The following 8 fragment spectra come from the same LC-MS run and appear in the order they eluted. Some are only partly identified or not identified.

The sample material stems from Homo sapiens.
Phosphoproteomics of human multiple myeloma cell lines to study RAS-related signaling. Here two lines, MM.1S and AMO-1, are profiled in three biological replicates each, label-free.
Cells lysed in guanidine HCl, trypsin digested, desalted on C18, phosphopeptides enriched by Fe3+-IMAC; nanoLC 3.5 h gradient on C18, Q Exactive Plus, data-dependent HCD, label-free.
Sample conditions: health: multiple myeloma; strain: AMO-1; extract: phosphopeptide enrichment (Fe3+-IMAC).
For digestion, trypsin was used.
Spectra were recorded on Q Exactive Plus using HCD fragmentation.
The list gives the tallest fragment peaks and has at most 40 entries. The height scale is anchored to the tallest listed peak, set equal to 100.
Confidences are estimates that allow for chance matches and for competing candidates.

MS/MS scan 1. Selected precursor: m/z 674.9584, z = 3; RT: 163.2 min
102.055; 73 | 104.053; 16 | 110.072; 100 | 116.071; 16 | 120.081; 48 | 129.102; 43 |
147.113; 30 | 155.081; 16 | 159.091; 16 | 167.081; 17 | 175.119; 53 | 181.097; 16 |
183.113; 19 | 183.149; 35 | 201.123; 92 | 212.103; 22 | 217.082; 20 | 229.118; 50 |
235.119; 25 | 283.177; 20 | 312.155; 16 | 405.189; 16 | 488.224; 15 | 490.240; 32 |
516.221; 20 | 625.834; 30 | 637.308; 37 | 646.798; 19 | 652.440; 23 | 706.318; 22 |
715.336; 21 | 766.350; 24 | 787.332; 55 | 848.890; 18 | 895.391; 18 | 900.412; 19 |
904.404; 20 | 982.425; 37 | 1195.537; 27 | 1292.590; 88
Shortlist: {"VET[+79.9663]PSHPGGVSEEFWER": "90%", "VETPS[+79.9663]HPGGVSEEFWER": "5%"}
Same sequence; the site is what is uncertain.
Bond coverage: 9 of 16; Protein's organism: Homo sapiens; Measured neutral mass: 2021.853 Da
Peak labels under the best match:
102.055; 73 imm. E | 104.053; 16 unknown | 110.072; 100 imm. H | 116.071; 16 unknown | 120.081; 48 imm. F | 129.102; 43 unknown |
147.113; 30 unknown | 155.081; 16 int. PG | 159.091; 16 imm. W | 167.081; 17 unknown | 175.119; 53 y1 | 181.097; 16 unknown |
183.113; 19 unknown | 183.149; 35 unknown | 201.123; 92 a2 | 212.103; 22 int. PGG | 217.082; 20 int. SE | 229.118; 50 b2 |
235.119; 25 int. HP | 283.177; 20 unknown | 312.155; 16 b3-H3PO4 | 405.189; 16 unknown | 488.224; 15 unknown | 490.240; 32 y3 |
516.221; 20 unknown | 625.834; 30 unknown | 637.308; 37 y4 | 646.798; 19 y11++ | 652.440; 23 unknown | 706.318; 22 y12-H2O++ |
715.336; 21 unknown | 766.350; 24 y5 | 787.332; 55 unknown | 848.890; 18 y15-H3PO4++ | 895.391; 18 y6 | 900.412; 19 unknown |
904.404; 20 unknown | 982.425; 37 y7 | 1195.537; 27 y10 | 1292.590; 88 y11

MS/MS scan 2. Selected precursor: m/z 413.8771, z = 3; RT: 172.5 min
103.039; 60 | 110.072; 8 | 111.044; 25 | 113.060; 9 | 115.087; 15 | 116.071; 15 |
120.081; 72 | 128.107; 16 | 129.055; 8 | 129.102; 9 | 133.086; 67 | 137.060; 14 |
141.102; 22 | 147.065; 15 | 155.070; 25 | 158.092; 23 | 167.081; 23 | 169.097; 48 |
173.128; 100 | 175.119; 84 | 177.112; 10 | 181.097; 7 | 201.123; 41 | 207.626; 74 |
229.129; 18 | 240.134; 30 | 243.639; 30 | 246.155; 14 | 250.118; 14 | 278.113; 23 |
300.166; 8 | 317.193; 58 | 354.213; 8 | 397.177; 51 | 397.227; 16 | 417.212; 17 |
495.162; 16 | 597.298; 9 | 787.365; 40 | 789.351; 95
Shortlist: {"TVFS[+79.9663]PTLPAAR": "75%", "TVFSPT[+79.9663]LPAAR": "20%"}
Same sequence; the site is what is uncertain.
Protein's organism: Homo sapiens; Measured neutral mass: 1238.609 Da
Peak labels under the best match:
103.039; 60 unknown | 110.072; 8 unknown | 111.044; 25 unknown | 113.060; 9 unknown | 115.087; 15 unknown | 116.071; 15 unknown |
120.081; 72 imm. F | 128.107; 16 unknown | 129.055; 8 unknown | 129.102; 9 unknown | 133.086; 67 unknown | 137.060; 14 unknown |
141.102; 22 int. PA-CO | 147.065; 15 unknown | 155.070; 25 unknown | 158.092; 23 y1-NH3 | 167.081; 23 unknown | 169.097; 48 int. PA |
173.128; 100 a2 | 175.119; 84 y1 | 177.112; 10 unknown | 181.097; 7 unknown | 201.123; 41 b2 | 207.626; 74 y4++ |
229.129; 18 y2-NH3 | 240.134; 30 int. PAA | 243.639; 30 unknown | 246.155; 14 y2 | 250.118; 14 unknown | 278.113; 23 unknown |
300.166; 8 y3-NH3 | 317.193; 58 y3 | 354.213; 8 y7-H2O++ | 397.177; 51 unknown | 397.227; 16 unknown | 417.212; 17 b4-H3PO4 |
495.162; 16 unknown | 597.298; 9 unknown | 787.365; 40 unknown | 789.351; 95 unknown

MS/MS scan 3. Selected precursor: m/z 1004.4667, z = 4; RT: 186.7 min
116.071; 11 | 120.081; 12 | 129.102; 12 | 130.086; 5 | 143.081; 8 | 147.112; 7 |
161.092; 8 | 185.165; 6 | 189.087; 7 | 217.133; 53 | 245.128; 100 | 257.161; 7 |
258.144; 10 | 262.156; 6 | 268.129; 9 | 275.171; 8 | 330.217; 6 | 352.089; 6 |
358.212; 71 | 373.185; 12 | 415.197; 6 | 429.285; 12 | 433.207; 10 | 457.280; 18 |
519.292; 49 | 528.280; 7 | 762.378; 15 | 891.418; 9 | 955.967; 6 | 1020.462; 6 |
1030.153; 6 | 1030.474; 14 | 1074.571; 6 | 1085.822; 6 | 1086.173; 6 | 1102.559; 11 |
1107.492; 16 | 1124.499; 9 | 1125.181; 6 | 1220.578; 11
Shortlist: {"STPFIVPSS[+79.9663]PTEQEGRQDKPMDTSVLSEEGGEPFQK": "45%", "STPFIVPS[+79.9663]SPTEQEGRQDKPMDTSVLSEEGGEPFQK": "15%", "STPFIVPSSPTEQEGRQDKPMDTS[+79.9663]VLSEEGGEPFQK": "15%", "STPFIVPSSPTEQEGRQDKPMDT[+79.9663]SVLSEEGGEPFQK": "5%", "other": "20%"}
Same sequence; the site is what is uncertain.
Protein's organism: Homo sapiens; Measured neutral mass: 4013.838 Da
Peak labels under the best match:
116.071; 11 unknown | 120.081; 12 imm. F | 129.102; 12 y1-H2O | 130.086; 5 y1-NH3 | 143.081; 8 unknown | 147.112; 7 y1 |
161.092; 8 a2 | 185.165; 6 unknown | 189.087; 7 b2 | 217.133; 53 unknown | 245.128; 100 unknown | 257.161; 7 y2-H2O |
258.144; 10 a3 | 262.156; 6 unknown | 268.129; 9 b3-H2O | 275.171; 8 y2 | 330.217; 6 unknown | 352.089; 6 int. PSS[+79.9663] |
358.212; 71 int. PFI | 373.185; 12 int. PFQ | 415.197; 6 b4-H2O | 429.285; 12 unknown | 433.207; 10 b4 | 457.280; 18 int. PFIV |
519.292; 49 y4 | 528.280; 7 b5-H2O | 762.378; 15 y7 | 891.418; 9 y8 | 955.967; 6 unknown | 1020.462; 6 y9 |
1030.153; 6 unknown | 1030.474; 14 unknown | 1074.571; 6 unknown | 1085.822; 6 unknown | 1086.173; 6 unknown | 1102.559; 11 unknown |
1107.492; 16 y10 | 1124.499; 9 unknown | 1125.181; 6 unknown | 1220.578; 11 y11

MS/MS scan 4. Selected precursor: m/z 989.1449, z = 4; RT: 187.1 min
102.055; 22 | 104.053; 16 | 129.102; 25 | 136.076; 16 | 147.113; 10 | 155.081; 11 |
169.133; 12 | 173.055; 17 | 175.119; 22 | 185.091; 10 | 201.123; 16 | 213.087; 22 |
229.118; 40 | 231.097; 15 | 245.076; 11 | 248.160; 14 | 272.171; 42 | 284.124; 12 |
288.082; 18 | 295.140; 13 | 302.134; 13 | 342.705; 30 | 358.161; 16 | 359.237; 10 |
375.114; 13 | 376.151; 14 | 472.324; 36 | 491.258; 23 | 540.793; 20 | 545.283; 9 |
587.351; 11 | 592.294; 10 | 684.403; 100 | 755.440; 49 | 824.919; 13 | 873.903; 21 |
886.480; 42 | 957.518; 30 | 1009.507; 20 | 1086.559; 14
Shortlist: {"IDEPST[+79.9663]PYHSM[+15.9949]M[+15.9949]GDDEDAC[+57.0215]SDTEATEAMAPDILAR": "35%", "IDEPS[+79.9663]TPYHSM[+15.9949]M[+15.9949]GDDEDAC[+57.0215]SDTEATEAMAPDILAR": "15%", "IDEPSTPYHS[+79.9663]M[+15.9949]M[+15.9949]GDDEDAC[+57.0215]SDTEATEAMAPDILAR": "15%", "IDEPSTPYHSM[+15.9949]M[+15.9949]GDDEDAC[+57.0215]S[+79.9663]DTEATEAMAPDILAR": "10%", "other": "25%"}
Same sequence; the site is what is uncertain.
Measured neutral mass: 3952.550 Da
Peak labels under the best match:
102.055; 22 imm. E | 104.053; 16 imm. M | 129.102; 25 unknown | 136.076; 16 imm. Y | 147.113; 10 unknown | 155.081; 11 unknown |
169.133; 12 unknown | 173.055; 17 int. GD | 175.119; 22 y1 | 185.091; 10 int. PS | 201.123; 16 a2 | 213.087; 22 int. PD |
229.118; 40 b2 | 231.097; 15 int. TE | 245.076; 11 int. DE | 248.160; 14 unknown | 272.171; 42 unknown | 284.124; 12 int. APD |
288.082; 18 int. GDD | 295.140; 13 unknown | 302.134; 13 int. TEA | 342.705; 30 y6++ | 358.161; 16 b3 | 359.237; 10 y3 |
375.114; 13 unknown | 376.151; 14 unknown | 472.324; 36 y4 | 491.258; 23 unknown | 540.793; 20 unknown | 545.283; 9 unknown |
587.351; 11 y5 | 592.294; 10 unknown | 684.403; 100 y6 | 755.440; 49 y7 | 824.919; 13 unknown | 873.903; 21 unknown |
886.480; 42 y8 | 957.518; 30 y9 | 1009.507; 20 unknown | 1086.559; 14 y10

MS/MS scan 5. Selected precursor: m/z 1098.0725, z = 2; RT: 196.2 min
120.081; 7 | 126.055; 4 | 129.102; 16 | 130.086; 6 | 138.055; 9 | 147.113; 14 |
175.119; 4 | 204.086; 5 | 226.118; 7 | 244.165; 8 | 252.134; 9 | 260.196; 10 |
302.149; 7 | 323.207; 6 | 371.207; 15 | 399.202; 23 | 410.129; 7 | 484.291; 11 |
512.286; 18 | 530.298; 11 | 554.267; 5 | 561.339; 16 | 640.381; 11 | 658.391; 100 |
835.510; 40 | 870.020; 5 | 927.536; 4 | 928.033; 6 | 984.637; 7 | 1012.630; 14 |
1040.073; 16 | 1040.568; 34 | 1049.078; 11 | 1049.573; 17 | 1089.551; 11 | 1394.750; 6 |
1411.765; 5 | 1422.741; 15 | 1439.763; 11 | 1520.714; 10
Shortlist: {"QDDS[+79.9663]PPRPIIGPALPPGFIK": "90%"}
Bond coverage: 5 of 19; Protein's organism: Homo sapiens; Measured neutral mass: 2194.130 Da
Peak labels:
120.081; 7 imm. F | 126.055; 4 unknown | 129.102; 16 y1-H2O | 130.086; 6 y1-NH3 | 138.055; 9 unknown | 147.113; 14 y1 |
175.119; 4 unknown | 204.086; 5 unknown | 226.118; 7 int. GPA | 244.165; 8 unknown | 252.134; 9 int. PPG | 260.196; 10 y2 |
302.149; 7 int. PGF | 323.207; 6 unknown | 371.207; 15 unknown | 399.202; 23 int. PPGF | 410.129; 7 unknown | 484.291; 11 unknown |
512.286; 18 int. PPGFI | 530.298; 11 unknown | 554.267; 5 unknown | 561.339; 16 y5 | 640.381; 11 unknown | 658.391; 100 y6 |
835.510; 40 y16++ | 870.020; 5 y17-H3PO4++ | 927.536; 4 y18-H3PO4++ | 928.033; 6 y18-H3PO4++ 13C | 984.637; 7 unknown | 1012.630; 14 unknown |
1040.073; 16 unknown | 1040.568; 34 unknown | 1049.078; 11 precursor-H3PO4++ | 1049.573; 17 precursor-H3PO4++ 13C | 1089.551; 11 precursor-NH3++ | 1394.750; 6 unknown |
1411.765; 5 unknown | 1422.741; 15 unknown | 1439.763; 11 b14-H3PO4 | 1520.714; 10 b14-NH3

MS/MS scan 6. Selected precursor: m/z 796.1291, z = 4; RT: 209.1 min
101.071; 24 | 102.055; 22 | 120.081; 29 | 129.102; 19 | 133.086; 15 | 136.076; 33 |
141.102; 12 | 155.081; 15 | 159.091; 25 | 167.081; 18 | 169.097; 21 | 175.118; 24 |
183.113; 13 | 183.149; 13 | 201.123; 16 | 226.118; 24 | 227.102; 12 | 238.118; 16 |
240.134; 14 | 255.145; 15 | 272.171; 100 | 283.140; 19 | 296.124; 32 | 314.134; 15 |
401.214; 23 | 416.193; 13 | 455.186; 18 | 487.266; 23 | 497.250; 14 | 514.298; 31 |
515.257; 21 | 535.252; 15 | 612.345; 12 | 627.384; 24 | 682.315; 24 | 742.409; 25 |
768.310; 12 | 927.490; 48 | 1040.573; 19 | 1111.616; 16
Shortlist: {"VTAGWPSEPGQGDLNPES[+79.9663]PAALGQDLLEPR": "75%", "VTAGWPS[+79.9663]EPGQGDLNPESPAALGQDLLEPR": "15%"}
Same sequence; the site is what is uncertain.
Protein's organism: Homo sapiens; Measured neutral mass: 3180.487 Da
Peak labels under the best match:
101.071; 24 imm. Q | 102.055; 22 imm. E | 120.081; 29 unknown | 129.102; 19 unknown | 133.086; 15 unknown | 136.076; 33 unknown |
141.102; 12 int. PA-CO | 155.081; 15 int. PG | 159.091; 25 imm. W | 167.081; 18 unknown | 169.097; 21 int. PA | 175.118; 24 y1 |
183.113; 13 b2-H2O | 183.149; 13 unknown | 201.123; 16 b2 | 226.118; 24 unknown | 227.102; 12 int. EP | 238.118; 16 unknown |
240.134; 14 int. PAA | 255.145; 15 y2-NH3 | 272.171; 100 y2 | 283.140; 19 int. PGQ | 296.124; 32 int. PSE-H2O | 314.134; 15 int. PSE |
401.214; 23 y3 | 416.193; 13 int. TAGW | 455.186; 18 int. PGQGD | 487.266; 23 a5 | 497.250; 14 b5-H2O | 514.298; 31 y4 |
515.257; 21 b5 | 535.252; 15 unknown | 612.345; 12 unknown | 627.384; 24 y5 | 682.315; 24 unknown | 742.409; 25 y6 |
768.310; 12 unknown | 927.490; 48 y8 | 1040.573; 19 y9 | 1111.616; 16 y10

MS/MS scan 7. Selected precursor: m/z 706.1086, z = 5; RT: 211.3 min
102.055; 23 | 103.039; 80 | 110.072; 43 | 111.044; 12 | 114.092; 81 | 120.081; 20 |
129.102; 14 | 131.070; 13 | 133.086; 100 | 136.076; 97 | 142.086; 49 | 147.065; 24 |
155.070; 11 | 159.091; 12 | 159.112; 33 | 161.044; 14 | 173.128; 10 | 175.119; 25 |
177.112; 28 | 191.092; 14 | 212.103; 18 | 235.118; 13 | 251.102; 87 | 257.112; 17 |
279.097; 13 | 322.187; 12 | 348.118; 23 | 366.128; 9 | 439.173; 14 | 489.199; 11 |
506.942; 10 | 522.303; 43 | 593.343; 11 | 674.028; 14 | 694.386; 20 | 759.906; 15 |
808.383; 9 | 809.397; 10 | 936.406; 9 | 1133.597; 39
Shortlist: {"[+42.0106]-VDYS[+79.9663]VWDHIEVSDDEDETHPNIDTASLFR": "70%", "[+42.0106]-VDYSVWDHIEVS[+79.9663]DDEDETHPNIDTASLFR": "15%", "other": "15%"}
Same sequence; the site is what is uncertain.
Protein's organism: Homo sapiens; Measured neutral mass: 3525.507 Da
Peak labels under the best match:
102.055; 23 imm. E | 103.039; 80 unknown | 110.072; 43 imm. H | 111.044; 12 unknown | 114.092; 81 a1 | 120.081; 20 imm. F |
129.102; 14 unknown | 131.070; 13 unknown | 133.086; 100 unknown | 136.076; 97 imm. Y | 142.086; 49 b1 | 147.065; 24 unknown |
155.070; 11 unknown | 159.091; 12 imm. W | 159.112; 33 unknown | 161.044; 14 unknown | 173.128; 10 unknown | 175.119; 25 y1 |
177.112; 28 unknown | 191.092; 14 unknown | 212.103; 18 int. PN | 235.118; 13 int. HP | 251.102; 87 int. DY-CO | 257.112; 17 b2 |
279.097; 13 int. DY | 322.187; 12 y2 | 348.118; 23 unknown | 366.128; 9 unknown | 439.173; 14 int. WDH | 489.199; 11 b4-H3PO4 |
506.942; 10 unknown | 522.303; 43 y4 | 593.343; 11 y5 | 674.028; 14 unknown | 694.386; 20 y6 | 759.906; 15 unknown |
808.383; 9 y14++ | 809.397; 10 unknown | 936.406; 9 unknown | 1133.597; 39 y10

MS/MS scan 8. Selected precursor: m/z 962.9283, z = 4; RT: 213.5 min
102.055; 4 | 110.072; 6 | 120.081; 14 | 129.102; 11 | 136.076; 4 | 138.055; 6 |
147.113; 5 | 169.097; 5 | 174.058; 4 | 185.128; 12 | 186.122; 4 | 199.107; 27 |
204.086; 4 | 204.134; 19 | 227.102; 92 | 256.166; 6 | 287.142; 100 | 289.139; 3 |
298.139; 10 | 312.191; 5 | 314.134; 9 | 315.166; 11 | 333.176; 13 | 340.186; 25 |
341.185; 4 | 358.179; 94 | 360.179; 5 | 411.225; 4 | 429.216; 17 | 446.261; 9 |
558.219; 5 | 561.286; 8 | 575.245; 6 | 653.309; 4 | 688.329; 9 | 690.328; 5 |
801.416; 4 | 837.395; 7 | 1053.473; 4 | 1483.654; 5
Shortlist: {"[+42.0106]-MIAAPEIPTDFNLLQESETHFS[+79.9663]SDTDFEDIEGK": "25%", "[+42.0106]-MIAAPEIPTDFNLLQESETHFSS[+79.9663]DTDFEDIEGK": "25%", "[+42.0106]-MIAAPEIPTDFNLLQES[+79.9663]ETHFSSDTDFEDIEGK": "20%", "[+42.0106]-MIAAPEIPTDFNLLQESET[+79.9663]HFSSDTDFEDIEGK": "10%", "other": "20%"}
Same sequence; the site is what is uncertain.
Measured neutral mass: 3847.684 Da
Peak labels under the best match:
102.055; 4 imm. E | 110.072; 6 imm. H | 120.081; 14 imm. F | 129.102; 11 y1-H2O | 136.076; 4 unknown | 138.055; 6 unknown |
147.113; 5 y1 | 169.097; 5 int. AP | 174.058; 4 b1 | 185.128; 12 int. IA | 186.122; 4 y2-H2O | 199.107; 27 int. PT |
204.086; 4 unknown | 204.134; 19 y2 | 227.102; 92 int. PE | 256.166; 6 int. IAA | 287.142; 100 b2 | 289.139; 3 unknown |
298.139; 10 int. APE | 312.191; 5 int. IPT | 314.134; 9 int. PTD | 315.166; 11 y3-H2O | 333.176; 13 y3 | 340.186; 25 int. PEI |
341.185; 4 unknown | 358.179; 94 b3 | 360.179; 5 unknown | 411.225; 4 int. APEI | 429.216; 17 b4 | 446.261; 9 y4 |
558.219; 5 unknown | 561.286; 8 y5 | 575.245; 6 int. PTDFN | 653.309; 4 int. PEIPTD | 688.329; 9 int. PTDFNL | 690.328; 5 y6 |
801.416; 4 unknown | 837.395; 7 y7 | 1053.473; 4 y9 | 1483.654; 5 unknown